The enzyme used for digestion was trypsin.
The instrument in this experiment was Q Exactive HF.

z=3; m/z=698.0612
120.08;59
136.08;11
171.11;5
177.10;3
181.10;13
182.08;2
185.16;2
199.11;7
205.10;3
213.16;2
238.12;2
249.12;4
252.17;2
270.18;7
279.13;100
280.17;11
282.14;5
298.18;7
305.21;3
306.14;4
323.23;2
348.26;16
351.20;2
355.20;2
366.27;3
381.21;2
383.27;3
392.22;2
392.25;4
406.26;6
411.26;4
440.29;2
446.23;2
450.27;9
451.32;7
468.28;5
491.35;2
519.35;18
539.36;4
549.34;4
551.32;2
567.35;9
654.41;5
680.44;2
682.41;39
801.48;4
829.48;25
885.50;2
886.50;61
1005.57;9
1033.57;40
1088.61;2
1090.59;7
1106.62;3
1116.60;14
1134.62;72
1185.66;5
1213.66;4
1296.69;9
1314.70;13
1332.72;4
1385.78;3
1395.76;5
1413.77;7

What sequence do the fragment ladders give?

Precursor (3+) at m/z 698.0612: neutral mass 2091.162 Da.

Take water plus a proton (19.018) as the start and read the y series from the C-terminus:
y1 182.08: +163.06 = Y
y2 279.13: +97.05 = P
y3 392.22: +113.09 = L/I
How far from the last y ion to MH+? 1699.95 = a gap, left open

The b ions, taken from the N-terminus, build up from a proton (1.007):
b1 406.26: +405.25 = T with the terminal +304.21
b2 519.35: +113.09 = L/I
b3 682.41: +163.06 = Y
b4 829.48: +147.07 = F
b5 886.50: +57.02 = G
b6 1033.57: +147.07 = F
b7 1134.62: +101.05 = T
b9 1332.72: +198.10 = possibly P + T (order not shown)

The complement of y 392.22 lies 368.24 from b 1332.72: a gap, left open

Putting the steps together: (+304.21)-TLYFGFT<gap 198.10><gap 368.24>LPY. This is not a full sequence. I and L are not distinguished.

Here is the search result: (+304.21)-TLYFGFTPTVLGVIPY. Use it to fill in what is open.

PT weighs 198.100, for the gap of 198.10.
VLGV weighs 368.242, for the gap of 368.24.
Total: 2091.162 Da calculated, 2091.162 Da from the precursor.

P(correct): 99%
Fragment matches:
  120.08 immonium F
  136.08 immonium Y
  171.11 LG internal
  177.10 FG-CO internal
  181.10 TP-H2O internal
  182.08 y1
  185.16 VL-CO internal
  199.11 TP internal
  205.10 FG internal
  213.16 VL internal
  249.12 FT internal
  270.18 VLG internal
  279.13 y2
  280.17 PTV-H2O internal
  298.18 PTV internal
  305.21 tag ion
  306.14 GFT internal
  383.27 LGVI internal
  392.22 y3
  406.26 b1
  411.26 PTVL internal
  468.28 PTVLG internal
  491.35 a2
  519.35 b2
  567.35 PTVLGV internal
  654.41 a3
  682.41 b3
  801.48 a4
  829.48 b4
  886.50 b5
  1005.57 a6
  1033.57 b6
  1106.62 a7
  1116.60 b7-H2O
  1134.62 b7
  1213.66 b8-H2O
  1314.70 b9-H2O
  1332.72 b9
  1413.77 b10-H2O